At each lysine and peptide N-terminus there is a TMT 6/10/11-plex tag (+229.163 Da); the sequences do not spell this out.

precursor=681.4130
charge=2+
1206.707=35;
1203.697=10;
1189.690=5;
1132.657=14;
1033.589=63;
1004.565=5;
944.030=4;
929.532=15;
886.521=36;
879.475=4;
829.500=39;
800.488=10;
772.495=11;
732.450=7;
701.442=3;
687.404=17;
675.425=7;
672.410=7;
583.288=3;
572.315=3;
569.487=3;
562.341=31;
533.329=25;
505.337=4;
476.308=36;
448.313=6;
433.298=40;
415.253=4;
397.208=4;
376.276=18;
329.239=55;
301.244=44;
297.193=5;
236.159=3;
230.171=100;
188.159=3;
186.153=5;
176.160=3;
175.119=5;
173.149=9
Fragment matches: 230.171 is cleaved tag; 301.244 is a1; 329.239 is b1; 376.276 is y1; 397.208 is int PGIE; 415.253 is y6²⁺; 433.298 is y2; 448.313 is a2; 476.308 is b2; 505.337 is a3; 533.329 is b3; 562.341 is y3; 672.410 is parent-H2O²⁺; 675.425 is y4; 687.404 is b5; 732.450 is y5; 772.495 is a6; 800.488 is b6; 829.500 is y6; 886.521 is y7; 929.532 is b7; 1033.589 is y8
Peptide matches:
  VFGPGIEGK - 99%
Mods: only the fixed ones
Error: -0.4 ppm
Protein: Filamin B (FLNB, A0A8C0PEU4)
Residues: 1233-1241
Species: Canis lupus
Precursor neutral mass: 1360.811 Da
Residues the ladder does not order: none

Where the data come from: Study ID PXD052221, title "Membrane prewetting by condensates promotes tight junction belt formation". This one is from Canis lupus familiaris. The sample: strain: MDCK-II. The enzyme used for digestion was trypsin. The mass spectrometer was Orbitrap Fusion Lumos.